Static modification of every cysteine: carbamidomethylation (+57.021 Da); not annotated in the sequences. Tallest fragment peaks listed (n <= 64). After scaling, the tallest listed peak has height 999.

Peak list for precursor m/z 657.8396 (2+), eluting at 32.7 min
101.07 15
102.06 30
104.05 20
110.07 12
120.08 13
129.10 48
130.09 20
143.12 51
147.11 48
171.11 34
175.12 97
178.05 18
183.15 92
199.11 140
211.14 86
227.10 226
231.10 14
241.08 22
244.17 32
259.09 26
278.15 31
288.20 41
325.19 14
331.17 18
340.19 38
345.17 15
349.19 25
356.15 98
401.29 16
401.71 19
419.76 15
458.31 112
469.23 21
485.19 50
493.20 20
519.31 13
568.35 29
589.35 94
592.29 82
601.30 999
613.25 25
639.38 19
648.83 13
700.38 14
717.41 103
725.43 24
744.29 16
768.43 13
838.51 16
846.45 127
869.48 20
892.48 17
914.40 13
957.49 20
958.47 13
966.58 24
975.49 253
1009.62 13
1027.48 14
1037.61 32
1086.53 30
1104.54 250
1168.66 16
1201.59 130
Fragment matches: [(101.07, "imm(Q)"), (102.06, "imm(E)"), (104.05, "imm(M)"), (143.12, "int GL-CO"), (171.11, "int GL"), (175.12, "y1"), (183.15, "a2"), (199.11, "int PE-CO"), (211.14, "b2"), (227.10, "int PE"), (231.10, "int EE-CO"), (241.08, "int EE-H2O"), (259.09, "int EE"), (288.20, "y2"), (340.19, "b3"), (356.15, "int PEE"), (401.29, "y3"), (458.31, "y4"), (469.23, "b4"), (485.19, "int PEEE"), (589.35, "y5"), (592.29, "y10-H2O++"), (601.30, "y10++"), (613.25, "int PEEEQ"), (700.38, "y6-NH3"), (717.41, "y6"), (744.29, "int PEEEQM"), (846.45, "y7"), (914.40, "b8"), (957.49, "y8-H2O"), (958.47, "y8-NH3"), (975.49, "y8"), (1027.48, "b9"), (1086.53, "y9-H2O"), (1104.54, "y9"), (1201.59, "y10")]
Hits:
  IPEEEQMGLLR 99%
Modified residues: none | Molecular formula: C56H95N15O19S | Matched intensity: 85% | Backbone bonds with an ion: 10 of 10 | Protein match: Myosin-9 (MYH9, P35579)

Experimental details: This sample is of Homo sapiens origin. The fragmentation method was HCD.